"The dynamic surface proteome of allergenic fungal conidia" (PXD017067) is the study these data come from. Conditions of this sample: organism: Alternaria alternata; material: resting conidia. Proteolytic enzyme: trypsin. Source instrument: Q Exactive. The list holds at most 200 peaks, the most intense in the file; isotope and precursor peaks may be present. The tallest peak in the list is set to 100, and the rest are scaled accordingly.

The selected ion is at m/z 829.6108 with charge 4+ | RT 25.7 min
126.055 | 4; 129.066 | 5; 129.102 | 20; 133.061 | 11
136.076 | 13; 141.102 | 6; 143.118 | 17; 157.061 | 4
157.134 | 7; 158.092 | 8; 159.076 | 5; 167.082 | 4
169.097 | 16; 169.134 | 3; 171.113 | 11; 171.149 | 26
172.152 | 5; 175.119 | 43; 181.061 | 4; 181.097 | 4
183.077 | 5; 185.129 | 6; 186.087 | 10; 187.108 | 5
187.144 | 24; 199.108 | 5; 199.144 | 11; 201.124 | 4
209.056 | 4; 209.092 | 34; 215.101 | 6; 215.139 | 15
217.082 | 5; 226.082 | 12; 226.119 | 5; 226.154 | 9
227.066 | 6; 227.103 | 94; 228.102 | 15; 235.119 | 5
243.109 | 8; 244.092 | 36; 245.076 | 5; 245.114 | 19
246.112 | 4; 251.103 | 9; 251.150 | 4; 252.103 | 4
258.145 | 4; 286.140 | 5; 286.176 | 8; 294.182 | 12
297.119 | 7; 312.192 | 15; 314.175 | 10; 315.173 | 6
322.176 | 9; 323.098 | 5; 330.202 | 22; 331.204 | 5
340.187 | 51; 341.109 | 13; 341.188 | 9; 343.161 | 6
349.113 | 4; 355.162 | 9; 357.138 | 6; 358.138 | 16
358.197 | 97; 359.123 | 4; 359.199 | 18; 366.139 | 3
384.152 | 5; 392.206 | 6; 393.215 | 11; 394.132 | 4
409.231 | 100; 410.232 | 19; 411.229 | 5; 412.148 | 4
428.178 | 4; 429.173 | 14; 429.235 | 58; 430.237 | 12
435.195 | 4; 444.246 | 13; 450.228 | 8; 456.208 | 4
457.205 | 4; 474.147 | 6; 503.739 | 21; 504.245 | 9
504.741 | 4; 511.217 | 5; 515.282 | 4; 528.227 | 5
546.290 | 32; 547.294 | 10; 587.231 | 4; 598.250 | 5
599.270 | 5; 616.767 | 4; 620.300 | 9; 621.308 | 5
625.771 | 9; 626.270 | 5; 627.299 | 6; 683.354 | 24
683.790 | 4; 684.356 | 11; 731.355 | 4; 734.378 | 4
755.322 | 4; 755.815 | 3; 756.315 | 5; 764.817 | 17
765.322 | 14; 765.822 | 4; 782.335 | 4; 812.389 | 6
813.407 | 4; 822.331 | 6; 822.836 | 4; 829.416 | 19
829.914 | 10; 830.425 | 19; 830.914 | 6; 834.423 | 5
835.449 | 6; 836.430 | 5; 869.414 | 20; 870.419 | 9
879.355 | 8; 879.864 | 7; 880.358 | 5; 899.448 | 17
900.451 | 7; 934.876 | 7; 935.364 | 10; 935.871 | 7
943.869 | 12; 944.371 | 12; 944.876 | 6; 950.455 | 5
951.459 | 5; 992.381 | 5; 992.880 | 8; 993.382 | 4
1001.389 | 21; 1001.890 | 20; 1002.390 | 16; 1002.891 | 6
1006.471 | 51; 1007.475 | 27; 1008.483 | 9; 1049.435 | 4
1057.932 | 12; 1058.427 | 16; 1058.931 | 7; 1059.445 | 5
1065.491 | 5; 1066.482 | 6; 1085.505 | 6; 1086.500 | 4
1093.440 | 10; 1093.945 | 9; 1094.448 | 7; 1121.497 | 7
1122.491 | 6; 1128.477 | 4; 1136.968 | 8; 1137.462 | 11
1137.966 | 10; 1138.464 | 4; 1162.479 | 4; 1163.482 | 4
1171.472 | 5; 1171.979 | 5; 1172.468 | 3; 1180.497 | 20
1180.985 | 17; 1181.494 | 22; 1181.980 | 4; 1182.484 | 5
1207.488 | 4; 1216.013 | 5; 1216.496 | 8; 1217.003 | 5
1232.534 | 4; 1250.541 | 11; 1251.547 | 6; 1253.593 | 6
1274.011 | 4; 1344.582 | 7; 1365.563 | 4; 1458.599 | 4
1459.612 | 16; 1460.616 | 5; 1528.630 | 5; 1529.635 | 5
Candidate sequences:
- [Acetyl]-TTLAVDQNASSAIDENDYDEDHGEHHPHR - 0.99
Elemental formula: C136H199N43O55; Error: +1.3 ppm; Matched intensity: 66%; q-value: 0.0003; Precursor neutral mass: 3314.414 Da; Order not fixed by the main ion series: T1-T2, V5-N8, A9-S10, P27-H28
Peak annotations:
m/z 175.12: y1
m/z 409.23: y3
m/z 546.29: y4
m/z 683.35: y5
m/z 812.39: y6
m/z 869.41: y7
m/z 1006.47: y8
m/z 503.74: y8^2+
m/z 1121.50: y9
m/z 1250.54: y10
m/z 625.77: y10^2+
m/z 1365.56: y11
m/z 1528.63: y12
m/z 764.82: y12^2+
m/z 822.33: y13^2+
m/z 879.36: y14^2+
m/z 943.87: y15^2+
m/z 1001.39: y16^2+
m/z 1057.93: y17^2+
m/z 1093.44: y18^2+
m/z 1136.97: y19^2+
m/z 1216.01: y21^2+
m/z 245.11: b2
m/z 358.20: b3
m/z 429.24: b4
m/z 158.09: y1-NH3
m/z 392.21: y3-NH3
m/z 1232.53: y10-H2O
m/z 616.77: y10-H2O^2+
m/z 934.88: y15-H2O^2+
m/z 935.36: y15-NH3^2+
m/z 992.38: y16-H2O^2+
m/z 992.88: y16-NH3^2+
m/z 1171.47: y20-H2O^2+
m/z 1207.49: y21-NH3^2+
m/z 227.10: b2-H2O
m/z 340.19: b3-H2O
m/z 411.23: b4-H2O
m/z 330.20: a3
m/z 143.12: internal-AV-CO
m/z 157.13: internal-LA-CO
m/z 159.08: internal-AS
m/z 171.11: internal-AV
m/z 185.13: internal-LA
m/z 186.09: internal-NA
m/z 187.11: internal-VD-CO
m/z 187.14: internal-TL-CO
m/z 215.10: internal-VD
m/z 215.14: internal-TL
m/z 217.08: internal-DE-CO
m/z 227.07: internal-DE-H2O
m/z 235.12: internal-HP
m/z 243.11: internal-QN
m/z 244.09: internal-DQ
m/z 245.08: internal-DE
m/z 286.14: internal-AVD
m/z 286.18: internal-TLA
m/z 341.11: internal-DEN-H2O
m/z 343.16: internal-VDQ
m/z 358.14: internal-DQN
m/z 359.12: internal-DEN
m/z 429.17: internal-DQNA
m/z 457.21: internal-VDQN
m/z 474.15: internal-DEND
m/z 136.08: Imm-Y
m/z 331.20: a3 isotope
m/z 341.19: b3-H2O isotope
m/z 359.20: b3 isotope
m/z 410.23: y3 isotope
m/z 430.24: b4 isotope
m/z 504.25: y8^2+ isotope
m/z 547.29: y4 isotope
m/z 626.27: y10^2+ isotope
m/z 684.36: y5 isotope
m/z 765.32: y12^2+ isotope
m/z 765.82: y12^2+ 2nd isotope
m/z 822.84: y13^2+ isotope
m/z 870.42: y7 isotope
m/z 879.86: y14^2+ isotope
m/z 880.36: y14^2+ 2nd isotope
m/z 935.87: y15-NH3^2+ isotope
m/z 944.37: y15^2+ isotope
m/z 944.88: y15^2+ 2nd isotope
m/z 993.38: y16-NH3^2+ isotope
m/z 1001.89: y16^2+ isotope
m/z 1002.39: y16^2+ 2nd isotope
m/z 1002.89: y16^2+ 3rd isotope
m/z 1007.48: y8 isotope
m/z 1008.48: y8 2nd isotope
m/z 1058.43: y17^2+ isotope
m/z 1058.93: y17^2+ 2nd isotope
m/z 1093.95: y18^2+ isotope
m/z 1094.45: y18^2+ 2nd isotope
m/z 1122.49: y9 isotope
m/z 1137.46: y19^2+ isotope
m/z 1137.97: y19^2+ 2nd isotope
m/z 1138.46: y19^2+ 3rd isotope
m/z 1171.98: y20-H2O^2+ isotope
m/z 1251.55: y10 isotope
m/z 1529.64: y12 isotope